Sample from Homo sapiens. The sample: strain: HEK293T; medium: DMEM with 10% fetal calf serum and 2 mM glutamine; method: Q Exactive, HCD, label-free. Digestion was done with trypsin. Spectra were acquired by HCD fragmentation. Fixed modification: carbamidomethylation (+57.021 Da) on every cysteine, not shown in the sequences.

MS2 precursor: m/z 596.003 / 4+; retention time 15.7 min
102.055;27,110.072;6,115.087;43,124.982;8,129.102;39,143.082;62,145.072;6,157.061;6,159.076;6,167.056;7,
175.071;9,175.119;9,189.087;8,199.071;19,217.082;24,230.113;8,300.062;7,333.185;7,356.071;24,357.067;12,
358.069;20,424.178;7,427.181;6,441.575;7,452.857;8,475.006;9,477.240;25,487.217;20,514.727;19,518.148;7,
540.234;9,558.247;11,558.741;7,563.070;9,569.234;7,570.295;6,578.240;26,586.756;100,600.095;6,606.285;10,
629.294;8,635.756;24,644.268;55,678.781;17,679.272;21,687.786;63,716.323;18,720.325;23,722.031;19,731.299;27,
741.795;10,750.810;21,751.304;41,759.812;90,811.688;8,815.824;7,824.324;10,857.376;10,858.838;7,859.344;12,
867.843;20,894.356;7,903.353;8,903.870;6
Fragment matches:
  175.119 y1 +R
  333.185 y3 +TG
  477.240 y5 +GS
  606.285 y6 +E
  720.325 y7 +N
  857.376 y8 +H
  514.727 y10++ +GN
  558.247 y11++ +S
  586.756 y12++ +G
  644.268 y13++ +D
  687.786 y14++ +S
  731.299 y15++ +S
  759.812 y16++ +G
  824.324 y17++ +E
  867.843 y18++ +S
  903.353 y19++ +A
  143.082 b2 +AA
  230.113 b3 +S
  578.240 y12-NH3++
  635.756 y13-NH3++
  678.781 y14-H2O++
  679.272 y14-NH3++
  750.810 y16-H2O++
  751.304 y16-NH3++
  815.824 y17-NH3++
  858.838 y18-H2O++
  859.344 y18-NH3++
  894.356 y19-H2O++
  629.294 b8-H2O
  716.323 b9-H2O
  115.087 a2
  157.061 internal SS-H2O
  159.076 internal AS
  175.071 internal SS
  189.087 internal ST
  199.071 internal SE-H2O
  217.082 internal SE
  102.055 immonium E
  110.072 immonium H
Peptide call: AASSGTTASEGSSDGSGNHNEGSTGR [almost certain]
Modified residues: none
Formula: C88H141N33O45
Calculated monoisotopic mass: 2379.9759 Da
Matched intensity: 77%
Protein match: Trinucleotide repeat-containing gene 6C protein (TNRC6C, Q9HCJ0)
Protein positions: 598-623
Protein's organism: Homo sapiens
Observed mass: 2379.983 Da
Order not fixed by the main ion series: S4-T7, G17-N18, G22-S23, T24-G25